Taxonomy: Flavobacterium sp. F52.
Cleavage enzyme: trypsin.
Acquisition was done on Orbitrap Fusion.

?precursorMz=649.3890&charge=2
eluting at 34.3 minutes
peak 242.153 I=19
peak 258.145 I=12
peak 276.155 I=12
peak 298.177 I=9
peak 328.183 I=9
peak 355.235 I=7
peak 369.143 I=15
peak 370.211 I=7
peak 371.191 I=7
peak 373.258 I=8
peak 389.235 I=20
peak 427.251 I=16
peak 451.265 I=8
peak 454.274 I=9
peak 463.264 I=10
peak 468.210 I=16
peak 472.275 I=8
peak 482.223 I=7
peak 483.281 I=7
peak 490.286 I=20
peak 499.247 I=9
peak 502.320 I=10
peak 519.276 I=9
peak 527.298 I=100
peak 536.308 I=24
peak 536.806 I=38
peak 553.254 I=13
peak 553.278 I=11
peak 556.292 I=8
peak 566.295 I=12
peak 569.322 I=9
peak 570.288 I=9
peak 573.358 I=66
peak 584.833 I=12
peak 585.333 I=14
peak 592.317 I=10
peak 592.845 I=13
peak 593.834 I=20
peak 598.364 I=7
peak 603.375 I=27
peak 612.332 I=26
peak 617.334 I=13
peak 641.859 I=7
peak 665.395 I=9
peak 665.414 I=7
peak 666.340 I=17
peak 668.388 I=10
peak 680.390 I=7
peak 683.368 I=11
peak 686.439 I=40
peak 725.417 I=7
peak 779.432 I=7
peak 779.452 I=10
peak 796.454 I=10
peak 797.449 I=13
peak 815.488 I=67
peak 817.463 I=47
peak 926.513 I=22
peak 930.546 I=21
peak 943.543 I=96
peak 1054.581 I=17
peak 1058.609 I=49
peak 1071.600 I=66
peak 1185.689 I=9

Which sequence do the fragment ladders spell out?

The precursor ion at m/z 649.3890 carries charge 2+, so its neutral mass is 1296.763 Da.

The y ions, taken from the C-terminus, build up from water plus a proton (19.018):
y2 276.155: +257.137 = a mass that would fit E + K, or R + T
y3 389.235: +113.080 = L/I
y4 502.320: +113.085 = L/I
y5 573.358: +71.038 = A
y6 686.439: +113.081 = L/I
y7 815.488: +129.049 = E
y8 943.543: +128.055 = Q
y9 1071.600: +128.057 = Q
From the last y ion up to MH+: 226.17 = a mass that would fit L/I + L/I

Start at 1.007 (a proton) and follow the b series from the N-terminus:
b 355.235: +354.228 = a gap (residues unknown)
b 612.332: +257.097 = a mass that would fit A + W, or C(+57.02) + P, or E + Q
b 725.417: +113.085 = L/I
b 796.454: +71.037 = A

Reading, N- to C-terminus: [226.17]QQELALL[257.137] (unresolved stretches are given as masses). Each L may be isoleucine.

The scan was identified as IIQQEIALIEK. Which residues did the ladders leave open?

226.17 Da is II, whose residues add up to 226.168.
257.137 Da is EK, whose residues add up to 257.138.
Total: 1296.765 Da calculated, 1296.763 Da from the precursor.

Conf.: very high
Peaks accounted for: y9-H2O 2+ at 527.298, y8 at 943.543, y7 at 815.488, y5 at 573.358, y9 at 1071.600, y6 at 686.439, b5 at 612.332, y9 2+ at 536.308, y8-NH3 at 926.513, y3 at 389.235, y9-NH3 at 1054.581, internal EIAL at 427.251, y10 2+ at 592.845, y2-H2O at 258.145, y2 at 276.155, b7 at 796.454, y4 at 502.320, y8-H2O 2+ at 463.264, internal IQQE at 499.247, y8 2+ at 472.275, internal QEI at 371.191, b6 at 725.417, b7-NH3 at 779.432, b3 at 355.235
Probably co-isolated: IQQLDVIIETK [z=2] - y4 at 490.286, y7 at 817.463, y8 at 930.546, y9 at 1058.609